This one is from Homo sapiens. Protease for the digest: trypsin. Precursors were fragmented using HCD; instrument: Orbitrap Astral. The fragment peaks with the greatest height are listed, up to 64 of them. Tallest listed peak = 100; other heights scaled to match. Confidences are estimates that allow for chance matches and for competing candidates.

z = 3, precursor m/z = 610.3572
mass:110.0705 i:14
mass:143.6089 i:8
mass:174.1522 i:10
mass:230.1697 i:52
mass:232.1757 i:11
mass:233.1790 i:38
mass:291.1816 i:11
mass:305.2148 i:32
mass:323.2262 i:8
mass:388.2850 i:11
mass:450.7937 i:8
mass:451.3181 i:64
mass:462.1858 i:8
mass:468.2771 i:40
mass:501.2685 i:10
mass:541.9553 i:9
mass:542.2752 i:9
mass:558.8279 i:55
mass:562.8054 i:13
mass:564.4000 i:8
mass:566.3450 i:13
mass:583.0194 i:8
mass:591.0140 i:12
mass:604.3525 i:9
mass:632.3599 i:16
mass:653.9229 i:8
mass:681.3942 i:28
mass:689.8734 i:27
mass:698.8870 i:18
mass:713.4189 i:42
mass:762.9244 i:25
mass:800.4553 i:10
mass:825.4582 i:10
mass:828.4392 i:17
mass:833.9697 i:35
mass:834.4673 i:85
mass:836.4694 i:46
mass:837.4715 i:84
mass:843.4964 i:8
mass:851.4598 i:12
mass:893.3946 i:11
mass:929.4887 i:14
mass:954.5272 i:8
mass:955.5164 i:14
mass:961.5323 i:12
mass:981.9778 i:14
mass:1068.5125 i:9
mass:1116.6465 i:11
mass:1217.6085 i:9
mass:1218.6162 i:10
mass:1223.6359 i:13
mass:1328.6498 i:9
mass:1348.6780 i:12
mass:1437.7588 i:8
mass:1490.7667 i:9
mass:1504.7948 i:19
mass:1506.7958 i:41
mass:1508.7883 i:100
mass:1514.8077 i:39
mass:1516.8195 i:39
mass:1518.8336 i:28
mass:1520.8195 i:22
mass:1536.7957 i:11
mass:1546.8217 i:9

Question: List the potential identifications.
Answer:
#1 [+304.2071]-YK[+304.2071]TDFDK[+304.2071] (confident)

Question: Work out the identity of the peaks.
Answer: 305.2148 intact tag; 450.7937 b2(2+); 451.3181 y1; 468.2771 b1; 558.8279 b4(2+); 566.3450 y2; 604.3525 precursor-18(3+); 632.3599 b5(2+); 681.3942 y6(2+); 689.8734 b6(2+); 713.4189 y3; 828.4392 y4; 929.4887 y5; 1116.6465 b4